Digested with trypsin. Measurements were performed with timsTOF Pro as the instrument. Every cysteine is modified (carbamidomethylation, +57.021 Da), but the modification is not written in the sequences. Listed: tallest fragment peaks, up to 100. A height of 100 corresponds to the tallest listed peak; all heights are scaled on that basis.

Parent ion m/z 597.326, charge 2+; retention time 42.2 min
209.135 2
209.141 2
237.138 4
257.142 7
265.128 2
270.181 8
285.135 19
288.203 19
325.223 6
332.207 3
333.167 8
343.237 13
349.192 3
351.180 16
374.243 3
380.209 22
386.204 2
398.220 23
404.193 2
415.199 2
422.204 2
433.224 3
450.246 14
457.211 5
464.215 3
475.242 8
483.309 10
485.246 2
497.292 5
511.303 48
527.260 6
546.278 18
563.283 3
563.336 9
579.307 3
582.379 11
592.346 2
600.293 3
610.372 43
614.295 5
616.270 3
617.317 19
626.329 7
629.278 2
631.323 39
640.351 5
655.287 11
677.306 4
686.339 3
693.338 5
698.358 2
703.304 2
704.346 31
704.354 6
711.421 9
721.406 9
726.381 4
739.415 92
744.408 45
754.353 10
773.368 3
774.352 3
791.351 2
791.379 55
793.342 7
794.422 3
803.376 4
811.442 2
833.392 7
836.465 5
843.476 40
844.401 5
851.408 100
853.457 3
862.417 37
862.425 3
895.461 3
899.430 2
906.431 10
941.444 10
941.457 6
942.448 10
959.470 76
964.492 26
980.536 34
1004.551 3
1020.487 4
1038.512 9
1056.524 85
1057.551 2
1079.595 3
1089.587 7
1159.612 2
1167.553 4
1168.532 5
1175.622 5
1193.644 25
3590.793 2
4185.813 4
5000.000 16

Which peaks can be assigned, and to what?
288.203 -> y2 | 333.167 -> b3-H2O | 351.180 -> b3 | 386.204 -> y3-NH3 | 433.224 -> b4-NH3 | 450.246 -> b4 | 563.336 -> b5 | 614.295 -> y5-NH3 | 631.323 -> y5 | 744.408 -> y6 | 843.476 -> y7 | 980.536 -> y8 | 1079.595 -> y9 | 1193.644 -> precursor

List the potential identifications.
{"NVHVLPMDIR": "99%"}

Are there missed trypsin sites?
Zero.

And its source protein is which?
Elongation factor Ts, mitochondrial (EDS130_LOCUS2543, A0A813PPL1, Adineta ricciae), residues 303 to 312 (other genes whose proteins hold it: 1).